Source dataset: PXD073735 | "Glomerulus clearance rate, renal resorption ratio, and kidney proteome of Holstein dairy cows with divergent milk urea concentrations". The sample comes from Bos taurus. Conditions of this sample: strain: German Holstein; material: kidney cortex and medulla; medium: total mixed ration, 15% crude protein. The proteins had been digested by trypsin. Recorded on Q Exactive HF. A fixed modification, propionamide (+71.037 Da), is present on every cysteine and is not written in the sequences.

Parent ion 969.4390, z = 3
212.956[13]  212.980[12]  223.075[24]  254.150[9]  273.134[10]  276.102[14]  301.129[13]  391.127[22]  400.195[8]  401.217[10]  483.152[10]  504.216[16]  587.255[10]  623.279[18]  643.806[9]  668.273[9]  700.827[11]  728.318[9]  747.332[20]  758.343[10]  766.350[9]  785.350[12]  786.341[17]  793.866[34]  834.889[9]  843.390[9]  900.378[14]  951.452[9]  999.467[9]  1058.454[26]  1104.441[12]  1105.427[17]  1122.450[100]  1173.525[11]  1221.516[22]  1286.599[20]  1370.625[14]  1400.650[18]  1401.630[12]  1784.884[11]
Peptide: TCDIKDPSQNINWVVPEGGGGPAYNGM[+15.9949]
Match probability: 90%
Formula: C124H188N34O43S2 | Matched intensity: 74% | Cleavages seen: 12 of 26 | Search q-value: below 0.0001 | From protein: Electron transfer flavoprotein-ubiquinone oxidoreductase, mitochondrial (ETFDH, Q2KIG0) | Residues: 591-617 | Protein's organism: Bos taurus | Neutral mass: 2905.295 Da
Labelled peaks: y2 = 223.075, y6 = 668.273, y12 = 1122.450, y13 = 1221.516, b2 = 276.102, b3 = 391.127, b4 = 504.216, b6 = 747.332, b10 = 1173.525, b10++ = 587.255, b11 = 1286.599, b11++ = 643.806, b12 = 1400.650, b12++ = 700.827, b13++ = 793.866, b14++ = 843.390, b15 = 1784.884, y4-NH3 = 483.152, y12-CH4SO = 1058.454, y12-H2O = 1104.441, y12-NH3 = 1105.427, b13-NH3++ = 785.350, b14-NH3++ = 834.889, NW-CO internal = 273.134, NW internal = 301.129, NWV internal = 400.195